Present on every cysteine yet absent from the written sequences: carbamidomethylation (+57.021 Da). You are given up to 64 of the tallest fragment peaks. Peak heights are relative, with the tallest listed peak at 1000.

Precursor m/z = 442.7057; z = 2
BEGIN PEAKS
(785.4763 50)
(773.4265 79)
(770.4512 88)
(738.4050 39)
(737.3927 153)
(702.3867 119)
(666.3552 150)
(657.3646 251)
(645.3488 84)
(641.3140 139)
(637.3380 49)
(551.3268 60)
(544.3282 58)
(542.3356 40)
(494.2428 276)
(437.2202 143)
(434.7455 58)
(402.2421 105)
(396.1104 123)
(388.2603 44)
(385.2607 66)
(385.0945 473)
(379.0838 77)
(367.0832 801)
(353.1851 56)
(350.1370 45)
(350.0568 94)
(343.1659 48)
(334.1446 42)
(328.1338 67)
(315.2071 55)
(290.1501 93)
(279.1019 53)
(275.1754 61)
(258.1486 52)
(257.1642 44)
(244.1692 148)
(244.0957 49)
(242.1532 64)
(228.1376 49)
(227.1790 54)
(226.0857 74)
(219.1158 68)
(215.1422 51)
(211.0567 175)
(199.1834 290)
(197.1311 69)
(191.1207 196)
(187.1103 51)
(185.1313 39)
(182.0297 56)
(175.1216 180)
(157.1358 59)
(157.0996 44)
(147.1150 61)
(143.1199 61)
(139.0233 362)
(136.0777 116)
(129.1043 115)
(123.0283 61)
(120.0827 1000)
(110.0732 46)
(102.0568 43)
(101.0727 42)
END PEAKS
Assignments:
y1: 175.1216
y2: 290.1501
y3: 437.2202
y4: 494.2428
y5: 641.3140
b2: 244.0957
b2-H2O: 226.0857
a1: 102.0568
F immonium: 120.0827
Peptide call: ENFGFDR
Est. probability: 0.99
Molecular formula: C39H53N11O13 | Monoisotopic mass: 883.3824 Da | Precursor mass error: +16.3 ppm | Share of listed intensity explained: 25% | From protein: Putative pre-16S rRNA nuclease (rsmF, A0A1D2KAB7) | Observed mass: 883.397 Da
Likely interfering peptide: LLDVQAPK, 2+, precursor 442.27. Ions: y1 147.1150, b2 227.1790, y2 244.1692, y3 315.2071, y5 542.3356, y6 657.3646, y7 770.4512

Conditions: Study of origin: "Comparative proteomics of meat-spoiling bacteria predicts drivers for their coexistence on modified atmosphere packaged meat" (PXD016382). The sample: material: bacterial cells; medium: meat simulation medium; time: exponential growth phase. Proteins were digested with trypsin. Mass spectrometer Q Exactive HF-X, fragmentation HCD.